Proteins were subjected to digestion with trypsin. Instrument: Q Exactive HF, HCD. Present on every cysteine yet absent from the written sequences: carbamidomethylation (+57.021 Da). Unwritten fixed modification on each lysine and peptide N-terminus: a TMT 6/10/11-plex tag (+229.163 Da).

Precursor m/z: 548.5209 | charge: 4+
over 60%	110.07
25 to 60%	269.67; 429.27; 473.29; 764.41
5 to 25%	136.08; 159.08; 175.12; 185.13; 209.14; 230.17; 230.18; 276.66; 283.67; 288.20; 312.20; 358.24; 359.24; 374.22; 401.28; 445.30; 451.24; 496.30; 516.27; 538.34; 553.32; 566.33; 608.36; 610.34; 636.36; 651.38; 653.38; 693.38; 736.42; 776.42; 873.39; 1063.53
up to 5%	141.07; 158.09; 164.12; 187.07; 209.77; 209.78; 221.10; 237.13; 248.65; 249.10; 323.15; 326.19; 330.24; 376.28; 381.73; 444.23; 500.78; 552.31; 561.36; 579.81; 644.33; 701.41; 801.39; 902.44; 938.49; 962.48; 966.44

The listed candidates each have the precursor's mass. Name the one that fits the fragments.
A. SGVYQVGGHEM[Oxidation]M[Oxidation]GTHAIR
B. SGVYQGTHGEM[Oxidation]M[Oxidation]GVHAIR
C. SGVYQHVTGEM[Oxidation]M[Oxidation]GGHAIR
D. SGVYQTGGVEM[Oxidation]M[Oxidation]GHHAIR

Selected: C, SGVYQHVTGEM[Oxidation]M[Oxidation]GGHAIR. Totals of matched b and y ions: 9 for A, 9 for B, 15 for C and 9 for D.

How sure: confident, 99%
Peak assignments:
110.07	H immonium
136.08	Y immonium
141.07	int TG-H2O
158.09	y1-NH3
159.08	int TG
175.12	y1
185.13	int AI
187.07	int GE
209.14	int HV-CO
230.17	cleaved tag
237.13	int HV
248.65	y4^2
288.20	y2
323.15	int GGHA
359.24	y3
374.22	b2
445.30	a3
451.24	b6^2
473.29	b3
496.30	y4
500.78	b7^2
553.32	y5
579.81	b9^2
608.36	a4
610.34	y6
636.36	b4
644.33	b10^2
693.38	y7-CH4SO
736.42	a5
764.41	b5